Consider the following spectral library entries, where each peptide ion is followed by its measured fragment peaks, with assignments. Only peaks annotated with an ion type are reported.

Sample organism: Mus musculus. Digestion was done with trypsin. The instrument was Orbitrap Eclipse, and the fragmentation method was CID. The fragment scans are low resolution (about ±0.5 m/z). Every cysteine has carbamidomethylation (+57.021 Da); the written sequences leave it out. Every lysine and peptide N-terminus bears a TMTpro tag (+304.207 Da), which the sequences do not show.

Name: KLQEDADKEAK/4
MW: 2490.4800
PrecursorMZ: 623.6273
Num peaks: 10
425.8 29 b2²⁺
451.4 25 y1
522.4 16 y2
542.5 100 y4²⁺
611.9 46 b5²⁺
614.4 17 b8³⁺
635.5 45 y6²⁺
657.5 35 b9³⁺
705.1 87 b7²⁺
878.1 21 y10²⁺
ID confidence: 0.99